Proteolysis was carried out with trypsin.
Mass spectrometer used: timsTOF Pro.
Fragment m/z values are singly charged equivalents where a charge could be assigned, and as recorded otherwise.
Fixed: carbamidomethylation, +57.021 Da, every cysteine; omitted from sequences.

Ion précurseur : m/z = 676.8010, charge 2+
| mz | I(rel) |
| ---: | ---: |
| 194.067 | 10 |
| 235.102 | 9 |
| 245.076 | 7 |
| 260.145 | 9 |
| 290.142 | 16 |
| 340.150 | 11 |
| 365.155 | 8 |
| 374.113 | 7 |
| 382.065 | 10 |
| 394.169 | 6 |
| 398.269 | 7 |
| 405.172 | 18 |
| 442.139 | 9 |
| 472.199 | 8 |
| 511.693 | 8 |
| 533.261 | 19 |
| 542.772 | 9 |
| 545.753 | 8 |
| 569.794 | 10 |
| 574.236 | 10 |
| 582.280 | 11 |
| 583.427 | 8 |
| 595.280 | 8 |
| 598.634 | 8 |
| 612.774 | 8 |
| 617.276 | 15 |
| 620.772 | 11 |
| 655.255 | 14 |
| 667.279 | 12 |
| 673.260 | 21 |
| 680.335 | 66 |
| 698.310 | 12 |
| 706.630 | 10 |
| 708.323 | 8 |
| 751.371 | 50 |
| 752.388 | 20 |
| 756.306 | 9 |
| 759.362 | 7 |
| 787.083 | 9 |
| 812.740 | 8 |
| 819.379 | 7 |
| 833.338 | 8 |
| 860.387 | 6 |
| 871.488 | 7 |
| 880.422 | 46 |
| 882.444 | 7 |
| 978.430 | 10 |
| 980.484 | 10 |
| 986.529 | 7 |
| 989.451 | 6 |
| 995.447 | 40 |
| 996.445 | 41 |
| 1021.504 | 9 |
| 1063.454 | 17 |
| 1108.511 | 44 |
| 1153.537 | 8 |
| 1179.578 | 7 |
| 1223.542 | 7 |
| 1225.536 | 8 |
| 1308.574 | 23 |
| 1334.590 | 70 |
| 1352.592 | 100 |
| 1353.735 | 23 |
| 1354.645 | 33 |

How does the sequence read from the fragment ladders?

The precursor's neutral mass is 1351.587 Da, given m/z 676.8010 and charge 2+.

y series, read from the C-terminus, beginning at water plus a proton (19.018):
y2 290.142: +271.124 = a gap consistent with D + R
y3 405.172: +115.030 = D
y4 533.261: +128.089 = K
y5 680.335: +147.074 = F
y6 751.371: +71.036 = A
y7 880.422: +129.051 = E
y8 995.447: +115.025 = D
y9 1108.511: +113.064 = L/I
y10 1223.542: +115.031 = D
How far from the last y ion to MH+? 129.05 = E

Stepping through the b ions from the N-terminus, beginning from a proton (1.007):
b2 245.076: +244.069 = a gap consistent with D + E, or M(+15.99) + P
b(n) 673.260: +428.184 = residues not identified by this step
b(n) 1063.454: +390.194 = residues not identified by this step
From the final b ion to the full peptide (MH+, water subtracted): 271.13 = a gap consistent with D + R

These steps get as far as EDLDEAFKD{271.124}, leaving the gaps open. Mass does not tell L from I, so L stands for either.

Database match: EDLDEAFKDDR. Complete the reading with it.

271.124 Da is DR, whose residues add up to 271.128.
Total: 1351.589 Da calculated, 1351.587 Da from the precursor.

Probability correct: 99%
Annotation: 245.076 (b2), 290.142 (y2), 340.150 (b3-H2O), 405.172 (y3), 533.261 (y4), 545.753 (y9-H2O++), 655.255 (b6-H2O), 673.260 (b6), 680.335 (y5), 751.371 (y6), 880.422 (y7), 978.430 (y8-NH3), 995.447 (y8), 996.445 (y8 13C), 1063.454 (b9), 1108.511 (y9), 1223.542 (y10), 1352.592 (precursor)